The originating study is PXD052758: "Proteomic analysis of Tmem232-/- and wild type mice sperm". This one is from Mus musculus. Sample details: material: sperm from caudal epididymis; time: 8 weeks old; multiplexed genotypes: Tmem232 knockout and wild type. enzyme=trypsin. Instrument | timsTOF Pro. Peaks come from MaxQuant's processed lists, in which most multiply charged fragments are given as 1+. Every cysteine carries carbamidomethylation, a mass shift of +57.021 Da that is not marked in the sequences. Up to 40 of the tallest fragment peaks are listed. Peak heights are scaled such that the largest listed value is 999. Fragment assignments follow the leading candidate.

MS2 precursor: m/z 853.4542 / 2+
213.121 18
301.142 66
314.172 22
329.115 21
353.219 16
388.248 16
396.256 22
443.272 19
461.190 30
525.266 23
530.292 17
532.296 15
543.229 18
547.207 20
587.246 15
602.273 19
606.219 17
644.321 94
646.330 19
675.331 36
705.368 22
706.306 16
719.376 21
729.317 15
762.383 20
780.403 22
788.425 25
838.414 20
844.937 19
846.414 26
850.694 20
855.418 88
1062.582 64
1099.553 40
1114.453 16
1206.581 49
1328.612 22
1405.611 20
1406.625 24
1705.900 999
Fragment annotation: 388.248 (y(3) +IQK); 1062.582 (y(9)); 644.321 (b(6)); 780.403 (b(14)^2); 353.219 (b(3)-H2O); 844.937 (parent-NH3^2); 1705.900 (parent)
Best match: KLEASDPSTFELIQK
Match confidence: toss-up
Measured neutral mass: 1704.894 Da